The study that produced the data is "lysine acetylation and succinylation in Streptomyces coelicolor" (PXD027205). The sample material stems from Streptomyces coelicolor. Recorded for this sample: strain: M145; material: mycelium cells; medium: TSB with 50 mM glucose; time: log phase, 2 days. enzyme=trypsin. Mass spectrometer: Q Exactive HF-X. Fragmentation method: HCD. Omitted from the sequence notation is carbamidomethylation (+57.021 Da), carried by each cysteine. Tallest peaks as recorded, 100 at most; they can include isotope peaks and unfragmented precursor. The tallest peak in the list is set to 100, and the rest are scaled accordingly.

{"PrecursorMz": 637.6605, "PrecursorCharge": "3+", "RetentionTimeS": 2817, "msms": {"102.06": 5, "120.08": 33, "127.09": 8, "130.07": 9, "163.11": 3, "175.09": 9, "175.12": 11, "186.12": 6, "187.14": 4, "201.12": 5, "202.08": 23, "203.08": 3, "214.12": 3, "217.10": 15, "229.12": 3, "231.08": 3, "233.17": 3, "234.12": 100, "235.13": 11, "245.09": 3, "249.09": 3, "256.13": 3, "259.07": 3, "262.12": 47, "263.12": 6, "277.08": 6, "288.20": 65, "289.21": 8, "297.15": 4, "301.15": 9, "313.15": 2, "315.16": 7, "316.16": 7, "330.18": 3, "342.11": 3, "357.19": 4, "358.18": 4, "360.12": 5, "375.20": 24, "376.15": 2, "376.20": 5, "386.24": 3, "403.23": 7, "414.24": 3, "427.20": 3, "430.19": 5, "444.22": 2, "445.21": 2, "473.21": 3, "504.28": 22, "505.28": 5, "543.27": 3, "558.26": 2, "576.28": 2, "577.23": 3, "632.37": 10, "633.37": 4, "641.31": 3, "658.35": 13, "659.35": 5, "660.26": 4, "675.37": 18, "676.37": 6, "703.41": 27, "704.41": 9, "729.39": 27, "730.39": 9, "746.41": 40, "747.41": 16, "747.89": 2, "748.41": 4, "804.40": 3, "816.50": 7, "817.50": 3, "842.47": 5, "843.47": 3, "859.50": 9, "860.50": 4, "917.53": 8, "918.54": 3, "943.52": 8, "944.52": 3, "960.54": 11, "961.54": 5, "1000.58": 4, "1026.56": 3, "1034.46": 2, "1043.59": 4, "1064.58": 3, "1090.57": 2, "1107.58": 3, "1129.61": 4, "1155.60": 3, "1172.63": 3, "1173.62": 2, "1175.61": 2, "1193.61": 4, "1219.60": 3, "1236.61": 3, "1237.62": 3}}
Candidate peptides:
  NFISNVEM[Oxidation]TLAK[Carbamyl]TDLR | 0.90
Modified residues: oxidation on M8 and carbamylation on K12; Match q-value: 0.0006; Source protein: Phosphoenolpyruvate carboxylase (ppc, Q9RNU9); Position in protein: 790-805; Organism: Streptomyces coelicolor; Order not shown by the fragments: N1-F2, S4-N5, V6-E7
Marked peaks:
| m/z | ion |
|---|---|
| 102.06 | immonium E |
| 120.08 | immonium F |
| 175.12 | y(1) |
| 186.12 | int. NV-CO |
| 201.12 | int. IS |
| 202.08 | int. SN |
| 203.08 | int. SN iso1 |
| 214.12 | int. NV |
| 229.12 | int. VE |
| 231.08 | int. M[Oxidation]T-H2O |
| 234.12 | a(2) |
| 235.13 | a(2) iso1 |
| 245.09 | b(2)-NH3 |
| 249.09 | int. M[Oxidation]T |
| 259.07 | int. EM[Oxidation]-H2O |
| 262.12 | b(2) |
| 263.12 | b(2) iso1 |
| 277.08 | int. EM[Oxidation] |
| 288.20 | y(2) |
| 289.21 | y(2) iso1 |
| 297.15 | int. ISN-H2O |
| 301.15 | int. SNV |
| 315.16 | int. ISN |
| 357.19 | b(3)-H2O |
| 358.18 | b(3)-NH3 |
| 375.20 | b(3) |
| 376.15 | int. VEM[Oxidation] |
| 376.20 | b(3) iso1 |
| 403.23 | y(3) |
| 414.24 | int. ISNV |
| 430.19 | int. SNVE |
| 444.22 | b(4)-H2O |
| 445.21 | b(4)-NH3 |
| 504.28 | y(4) |
| 505.28 | y(4) iso1 |
| 558.26 | b(5)-H2O |
| 576.28 | b(5) |
| 658.35 | y(5)-NH3 |
| 659.35 | y(5)-NH3 iso1 |
| 675.37 | y(5) |
| 676.37 | y(5) iso1 |
| 729.39 | y(6)-NH3 |
| 730.39 | y(6)-NH3 iso1 |
| 746.41 | y(6) |
| 747.41 | y(6) iso1 |
| 842.47 | y(7)-NH3 |
| 843.47 | y(7)-NH3 iso1 |
| 859.50 | y(7) |
| 860.50 | y(7) iso1 |
| 943.52 | y(8)-NH3 |
| 944.52 | y(8)-NH3 iso1 |
| 960.54 | y(8) |
| 961.54 | y(8) iso1 |
| 1034.46 | b(9)-H2O |
| 1043.59 | y(9)-CH4SO |
| 1107.58 | y(9) |
| 1172.63 | y(10)-CH4SO |
| 1173.62 | y(10)-CH4SO iso1 |
| 1219.60 | y(10)-NH3 |